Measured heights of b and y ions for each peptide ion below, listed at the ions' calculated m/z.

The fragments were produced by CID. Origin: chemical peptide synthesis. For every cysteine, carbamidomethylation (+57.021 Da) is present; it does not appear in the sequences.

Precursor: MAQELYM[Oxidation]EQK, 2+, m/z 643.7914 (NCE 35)
203.085	3 <b2>
275.171	4 <y2>
331.143	13 <b3>
404.214	10 <y3>
414.202	2 <y6^2>
460.186	18 <b4>
542.753	57 <y8^2>
551.249	39 <y4>
573.270	39 <b5>
578.271	14 <y9^2>
714.313	100 <y5>
736.333	16 <b6>
827.397	42 <y6>
883.369	15 <b7>
956.439	50 <y7>
1012.411	9 <b8>
1084.498	13 <y8>
1140.470	18 <b9>
1155.535	4 <y9>

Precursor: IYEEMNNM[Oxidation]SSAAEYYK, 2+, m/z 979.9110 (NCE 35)
277.155	2 <b2>
310.176	29 <y2>
406.197	12 <b3>
473.239	100 <y3>
533.232	1 <y9^2>
535.240	22 <b4>
590.253	10 <y10^2>
602.282	80 <y4>
647.274	3 <y11^2>
666.280	25 <b5>
673.319	81 <y5>
744.356	51 <y6>
777.316	29 <y13^2>
780.323	20 <b6>
831.388	56 <y7>
841.837	8 <y14^2>
894.366	19 <b7>
918.420	91 <y8>
923.369	23 <y15^2>
1041.402	12 <b8>
1065.456	41 <y9>
1128.434	7 <b9>
1179.499	50 <y10>
1215.466	4 <b10>
1286.503	11 <b11>
1293.542	65 <y11>
1357.540	22 <b12>
1424.582	32 <y12>
1486.583	24 <b13>
1553.625	16 <y13>
1649.646	10 <b14>
1682.667	2 <y14>
1812.709	1 <b15>

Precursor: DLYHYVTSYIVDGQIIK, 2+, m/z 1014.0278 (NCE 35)
373.281	4 <y3>
392.182	1 <b3>
443.274	1 <y8^2>
501.340	12 <y4>
529.241	28 <b4>
558.361	46 <y5>
571.761	1 <b9^2>
618.845	1 <y11^2>
628.303	5 <b10^2>
673.388	21 <y6>
677.838	3 <b11^2>
692.304	58 <b5>
735.351	1 <b12^2>
749.911	1 <y13^2>
772.456	28 <y7>
791.372	58 <b6>
818.441	41 <y14^2>
827.891	3 <b14^2>
884.433	10 <b15^2>
885.540	33 <y8>
892.420	21 <b7>
899.972	22 <y15^2>
956.514	19 <y16^2>
979.452	9 <b8>
1048.604	28 <y9>
1135.636	43 <y10>
1142.515	12 <b9>
1236.683	100 <y11>
1255.599	33 <b10>
1335.752	88 <y12>
1354.668	24 <b11>
1469.695	34 <b12>
1498.815	65 <y13>
1526.716	3 <b13>
1635.874	6 <y14>
1654.775	6 <b14>
1767.859	7 <b15>
1798.937	1 <y15>
1880.943	5 <b16>

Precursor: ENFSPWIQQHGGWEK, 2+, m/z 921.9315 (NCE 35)
276.155	2 <y2>
391.161	8 <b3>
421.201	1 <y7^2>
462.235	4 <y3>
478.193	6 <b4>
485.230	4 <y8^2>
519.256	9 <y4>
575.246	4 <b5>
576.278	31 <y5>
634.812	9 <y10^2>
683.339	100 <y11^2>
691.318	3 <b12^2>
713.337	31 <y6>
726.855	47 <y12^2>
761.325	6 <b6>
784.357	3 <b13^2>
800.389	31 <y13^2>
841.395	21 <y7>
848.879	12 <b14^2>
857.410	75 <y14^2>
874.409	19 <b7>
969.454	57 <y8>
1002.468	3 <b8>
1082.538	39 <y9>
1130.526	2 <b9>
1267.585	19 <b10>
1268.617	22 <y10>
1324.607	5 <b11>
1365.670	93 <y11>
1381.628	3 <b12>
1452.702	13 <y12>
1567.708	8 <b13>
1599.770	3 <y13>
1696.750	6 <b14>
1713.813	1 <y14>

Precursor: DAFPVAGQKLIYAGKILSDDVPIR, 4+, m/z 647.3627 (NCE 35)
187.071	1 <b2>
193.132	1 <y3^2>
242.666	1 <y4^2>
288.203	1 <y2>
300.179	1 <y5^2>
334.140	12 <b3>
357.693	1 <y6^2>
385.256	18 <y3>
401.209	2 <y7^2>
428.582	1 <y12^3>
431.193	1 <b4>
457.740	1 <b9^2>
457.751	1 <y8^2>
482.937	10 <y13^3>
484.324	8 <y4>
514.282	15 <b10^2>
514.293	15 <y9^2>
520.624	2 <b15^3>
520.631	2 <y14^3>
530.261	2 <b5>
570.824	12 <b11^2>
578.340	1 <y10^2>
599.351	6 <y5>
601.024	100 <y16^3>
601.298	100 <b6>
606.851	14 <y11^2>
643.710	1 <y17^3>
652.356	1 <b12^2>
658.320	1 <b7>
663.367	17 <b19^3>
686.397	12 <y19^3>
687.874	10 <b13^2>
701.709	1 <b20^3>
714.378	3 <y6>
716.385	1 <b14^2>
723.901	39 <y13^2>
734.732	8 <b21^3>
751.770	3 <y21^3>
767.083	1 <b22^3>
780.433	21 <b15^2>
780.443	21 <y14^2>
786.378	2 <b8>
801.410	93 <y7>
804.777	1 <b23^3>
824.472	1 <y23^3>
836.975	6 <b16^2>
836.985	6 <y15^2>
893.517	12 <b17^2>
914.473	4 <b9>
914.494	4 <y8>
937.033	2 <b18^2>
993.573	1 <y18^2>
994.546	1 <b19^2>
1027.557	5 <b10>
1027.578	5 <y9>
1052.060	17 <b20^2>
1078.625	1 <y20^2>
1101.594	4 <b21^2>
1140.641	3 <b11>
1155.673	1 <y10>
1200.686	1 <y22^2>
1206.662	1 <b23^2>
1212.695	1 <y11>
1303.704	1 <b12>
1374.742	1 <b13>
1559.858	1 <b15>
1559.879	1 <y14>
1672.942	1 <b16>
1672.963	1 <y15>

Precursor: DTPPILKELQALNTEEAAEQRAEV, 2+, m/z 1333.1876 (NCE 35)
411.187	1 <b4>
474.267	2 <y4>
524.271	1 <b5>
602.326	10 <y5>
637.356	3 <b6>
660.382	2 <b12^2>
673.813	1 <y12^2>
717.404	1 <b13^2>
730.355	1 <y13^2>
731.368	5 <y6>
765.451	1 <b7>
802.405	7 <y7>
832.449	1 <b15^2>
873.442	13 <y8>
886.445	1 <y16^2>
894.493	3 <b8>
932.489	1 <b17^2>
950.966	1 <y17^2>
1002.485	11 <y9>
1007.577	5 <b9>
1015.013	5 <y18^2>
1032.528	1 <b19^2>
1071.556	3 <y19^2>
1096.558	1 <b20^2>
1128.098	2 <y20^2>
1131.528	7 <y10>
1135.636	4 <b10>
1174.608	3 <b21^2>
1176.624	6 <y21^2>
1206.673	2 <b11>
1210.127	2 <b22^2>
1225.150	81 <y22^2>
1232.575	10 <y11>
1274.648	9 <b23^2>
1275.674	100 <y23^2>
1319.757	3 <b12>
1346.618	18 <y12>
1433.800	2 <b13>
1459.702	14 <y13>
1530.740	20 <y14>
1534.848	1 <b14>
1658.798	10 <y15>
1663.890	2 <b15>
1771.882	11 <y16>
1792.933	2 <b16>
1863.970	1 <b17>
1900.925	12 <y17>
1935.007	1 <b18>

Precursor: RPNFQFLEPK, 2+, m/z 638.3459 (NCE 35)
244.166	32 <y2>
254.161	1 <b2>
322.169	1 <b5^2>
368.204	1 <b3>
373.208	1 <y3>
381.213	1 <y6^2>
395.703	1 <b6^2>
452.245	2 <b7^2>
486.292	1 <y4>
515.273	1 <b4>
516.767	2 <b8^2>
560.295	1 <y9^2>
565.293	1 <b9^2>
633.361	1 <y5>
643.331	2 <b5>
761.419	1 <y6>
790.399	7 <b6>
903.484	14 <b7>
908.488	1 <y7>
1022.531	1 <y8>
1032.526	100 <b8>
1119.583	3 <y9>
1129.579	1 <b9>

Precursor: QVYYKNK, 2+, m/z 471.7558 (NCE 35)
147.113	14 <y1>
228.134	25 <b2>
261.156	75 <y2>
358.192	25 <y5^2>
389.251	13 <y3>
391.198	4 <b3>
407.727	48 <y6^2>
552.314	16 <y4>
554.261	5 <b4>
682.356	60 <b5>
715.377	100 <y5>
796.399	19 <b6>
814.446	14 <y6>

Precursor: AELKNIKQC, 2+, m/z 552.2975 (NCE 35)
179.048	8 <y1>
201.087	7 <b2>
307.107	11 <y2>
314.171	3 <b3>
331.668	1 <y5^2>
395.716	5 <y6^2>
435.202	18 <y3>
442.266	3 <b4>
452.258	100 <y7^2>
463.277	14 <b8^2>
516.779	9 <y8^2>
556.309	1 <b5>
662.329	42 <y5>
669.393	19 <b6>
790.424	16 <y6>
797.488	14 <b7>
903.508	7 <y7>
925.547	10 <b8>

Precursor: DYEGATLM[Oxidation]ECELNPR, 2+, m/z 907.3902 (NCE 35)
272.172	51 <y2>
279.098	3 <b2>
386.215	66 <y3>
408.140	5 <b3>
459.211	2 <y7^2>
465.162	4 <b4>
499.299	24 <y4>
536.199	14 <b5>
589.271	2 <y9^2>
628.341	23 <y5>
637.246	18 <b6>
639.794	3 <y10^2>
675.313	3 <y11^2>
703.824	21 <y12^2>
750.330	23 <b7>
768.345	32 <y13^2>
788.372	41 <y6>
849.877	7 <y14^2>
897.366	25 <b8>
917.415	47 <y7>
1026.408	17 <b9>
1064.450	94 <y8>
1177.534	47 <y9>
1186.439	10 <b10>
1278.582	65 <y10>
1315.482	12 <b11>
1349.619	9 <y11>
1406.640	18 <y12>
1428.566	62 <b12>
1535.683	1 <y13>
1542.609	100 <b13>
1639.661	3 <b14>

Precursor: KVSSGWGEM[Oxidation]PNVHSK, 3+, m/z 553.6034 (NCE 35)
186.106	1 <y3^2>
228.171	4 <b2>
230.132	1 <b5^2>
234.145	8 <y2>
292.661	1 <y5^2>
315.203	3 <b3>
323.171	1 <b6^2>
341.188	29 <y6^2>
371.204	9 <y3>
402.235	4 <b4>
414.705	31 <y7^2>
416.203	7 <b8^2>
459.256	3 <b5>
470.272	11 <y4>
479.227	3 <y8^2>
489.721	15 <b9^2>
507.737	14 <y9^2>
538.247	2 <b10^2>
584.315	5 <y5>
595.269	2 <b11^2>
600.777	16 <y10^2>
629.288	4 <y11^2>
644.803	3 <b12^2>
645.336	24 <b6>
672.804	8 <y12^2>
681.368	100 <y6>
702.357	7 <b7>
713.333	18 <b13^2>
716.320	43 <y13^2>
756.849	10 <b14^2>
765.854	64 <y14^2>
828.403	12 <y7>
831.400	25 <b8>
957.446	1 <y8>
978.435	10 <b9>
1014.467	2 <y9>
1189.531	1 <b11>
1200.547	1 <y10>
1288.599	1 <b12>
1344.600	1 <y12>

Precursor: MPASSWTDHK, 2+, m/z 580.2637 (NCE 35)
229.101	9 <b2>
284.172	53 <y2>
300.138	13 <b3>
387.170	10 <b4>
387.182	10 <y6^2>
399.199	2 <y3>
466.217	12 <y8^2>
474.202	13 <b5>
507.211	28 <b9^2>
514.743	31 <y9^2>
660.281	2 <b6>
686.326	9 <y5>
761.329	2 <b7>
773.358	12 <y6>
860.390	12 <y7>
876.356	100 <b8>
931.427	13 <y8>
1013.415	18 <b9>
1028.480	12 <y9>